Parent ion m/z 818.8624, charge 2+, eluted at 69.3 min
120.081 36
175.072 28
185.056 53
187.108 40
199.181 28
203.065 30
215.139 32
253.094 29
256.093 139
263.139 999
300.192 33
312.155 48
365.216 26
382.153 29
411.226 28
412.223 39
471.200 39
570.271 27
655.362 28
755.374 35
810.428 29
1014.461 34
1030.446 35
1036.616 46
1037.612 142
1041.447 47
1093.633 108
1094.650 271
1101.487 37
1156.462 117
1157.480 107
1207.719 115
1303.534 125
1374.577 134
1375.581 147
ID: DSASSEDIVHDFAPF (prob. 0.85)
Modifications: none; Cleavages seen: 5 of 14; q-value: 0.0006; Measured neutral mass: 1635.710 Da; Stretches of unproven order: D1-S2, A3-H10, P14-F15
Peak identities: 263.139 = y2; 203.065 = b2; 1041.447 = b10; 1156.462 = b11; 1303.534 = b12; 1374.577 = b13; 185.056 = b2-H2O; 256.093 = b3-H2O; 175.072 = a2; 253.094 = internal-HD; 471.200 = internal-HDFA; 120.081 = imm(F); 1375.581 = b13 M+1

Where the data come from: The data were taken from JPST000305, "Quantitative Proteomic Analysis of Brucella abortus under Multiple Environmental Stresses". Source organism: Brucella abortus. Recorded for this sample: strain: 104-M; material: cells. The enzyme used for digestion was trypsin. Instrument used: Q Exactive.